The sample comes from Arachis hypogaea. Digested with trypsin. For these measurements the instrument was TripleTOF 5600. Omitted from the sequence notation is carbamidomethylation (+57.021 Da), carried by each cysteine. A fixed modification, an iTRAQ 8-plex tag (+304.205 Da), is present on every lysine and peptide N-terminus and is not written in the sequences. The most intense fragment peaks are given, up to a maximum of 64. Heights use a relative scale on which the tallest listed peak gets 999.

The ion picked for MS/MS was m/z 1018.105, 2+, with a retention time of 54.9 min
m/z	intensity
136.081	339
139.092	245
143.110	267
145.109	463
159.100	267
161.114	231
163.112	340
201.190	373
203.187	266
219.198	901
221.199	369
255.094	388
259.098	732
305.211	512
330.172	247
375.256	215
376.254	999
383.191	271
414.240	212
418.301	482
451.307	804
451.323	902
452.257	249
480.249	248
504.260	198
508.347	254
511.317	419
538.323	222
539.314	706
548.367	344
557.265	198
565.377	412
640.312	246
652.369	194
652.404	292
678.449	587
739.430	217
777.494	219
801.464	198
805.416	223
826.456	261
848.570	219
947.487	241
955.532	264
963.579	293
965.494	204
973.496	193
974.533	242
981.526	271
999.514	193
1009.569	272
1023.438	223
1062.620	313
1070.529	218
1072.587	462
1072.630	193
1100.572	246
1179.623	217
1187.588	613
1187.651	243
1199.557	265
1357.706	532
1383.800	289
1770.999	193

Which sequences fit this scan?
AYLSSFVDAVLNK - firm, 99%

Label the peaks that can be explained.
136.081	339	unassigned
139.092	245	unassigned
143.110	267	unassigned
145.109	463	unassigned
159.100	267	unassigned
161.114	231	unassigned
163.112	340	unassigned
201.190	373	unassigned
203.187	266	unassigned
219.198	901	unassigned
221.199	369	unassigned
255.094	388	unassigned
259.098	732	unassigned
305.211	512	intact tag
330.172	247	unassigned
375.256	215	unassigned
376.254	999	b1
383.191	271	unassigned
414.240	212	unassigned
418.301	482	unassigned
451.307	804	unassigned
451.323	902	y1
452.257	249	unassigned
480.249	248	unassigned
504.260	198	unassigned
508.347	254	unassigned
511.317	419	a2
538.323	222	unassigned
539.314	706	b2
548.367	344	unassigned
557.265	198	unassigned
565.377	412	unassigned
640.312	246	unassigned
652.369	194	unassigned
652.404	292	b3
678.449	587	y3
739.430	217	b4
777.494	219	unassigned
801.464	198	unassigned
805.416	223	unassigned
826.456	261	b5
848.570	219	unassigned
947.487	241	unassigned
955.532	264	b6-H2O
963.579	293	y6
965.494	204	unassigned
973.496	193	unassigned
974.533	242	unassigned
981.526	271	unassigned
999.514	193	unassigned
1009.569	272	parent-NH3²⁺
1023.438	223	unassigned
1062.620	313	unassigned
1070.529	218	unassigned
1072.587	462	b7
1072.630	193	unassigned
1100.572	246	unassigned
1179.623	217	unassigned
1187.588	613	unassigned
1187.651	243	unassigned
1199.557	265	unassigned
1357.706	532	b10
1383.800	289	y10
1770.999	193	unassigned